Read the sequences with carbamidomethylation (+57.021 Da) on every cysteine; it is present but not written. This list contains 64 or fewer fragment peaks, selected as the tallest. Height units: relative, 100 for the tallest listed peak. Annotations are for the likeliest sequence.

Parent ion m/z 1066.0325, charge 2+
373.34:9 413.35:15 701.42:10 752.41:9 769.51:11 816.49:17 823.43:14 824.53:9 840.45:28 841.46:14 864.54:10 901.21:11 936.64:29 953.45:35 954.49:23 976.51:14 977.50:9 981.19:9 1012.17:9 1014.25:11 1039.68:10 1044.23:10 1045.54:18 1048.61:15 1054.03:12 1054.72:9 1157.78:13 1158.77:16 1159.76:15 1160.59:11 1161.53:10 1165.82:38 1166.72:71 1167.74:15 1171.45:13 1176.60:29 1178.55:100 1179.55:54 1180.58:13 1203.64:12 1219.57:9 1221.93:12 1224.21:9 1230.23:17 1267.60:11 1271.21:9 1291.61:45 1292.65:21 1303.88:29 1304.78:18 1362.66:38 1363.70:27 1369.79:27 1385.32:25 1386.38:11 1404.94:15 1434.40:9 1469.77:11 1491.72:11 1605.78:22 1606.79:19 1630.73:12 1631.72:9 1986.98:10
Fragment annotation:
373.34,y3+
413.35,b4+
701.42,y6+
752.41,b7-NH3+
769.51,b7+
816.49,y7+
823.43,b8-NH3+
824.53,b8-NH3+ isotope
840.45,b8+
841.46,b8+ isotope
953.45,b9+
954.49,b9+ isotope
976.51,y8+
977.50,y8+ isotope
981.19,y17++
1045.54,y9-H2O+
1178.55,y10+
1179.55,y10+ isotope
1291.61,y11+
1292.65,y11+ isotope
1362.66,y12+
1363.70,y12+ isotope
1491.72,y13+
1605.78,y14+
1606.79,y14+ isotope
1630.73,b15+
1631.72,b15+ isotope
Possible peptides:
* AVELINEAIDSCDAEQLLK 99%
Chemical formula: C90H151N23O34S
Bonds covered: 12 of 18
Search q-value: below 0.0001
Order not shown by the fragments: A1-V2, E3-L4, D10-S11, A14-E15, L17-K19

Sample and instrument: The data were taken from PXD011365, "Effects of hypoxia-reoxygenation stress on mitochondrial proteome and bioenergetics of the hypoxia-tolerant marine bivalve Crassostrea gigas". The sample is from Magallana gigas. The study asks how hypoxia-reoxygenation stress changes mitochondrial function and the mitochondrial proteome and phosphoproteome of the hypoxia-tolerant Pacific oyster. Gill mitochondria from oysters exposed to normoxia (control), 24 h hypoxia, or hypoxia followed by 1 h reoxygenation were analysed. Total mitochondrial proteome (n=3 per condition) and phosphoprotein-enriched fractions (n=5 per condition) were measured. Conditions of this sample: material: gill mitochondria; extract: phosphoprotein-enriched mitochondrial proteins. Digestion protease: trypsin. Low-resolution MS/MS; allow 0.5 m/z on fragment masses.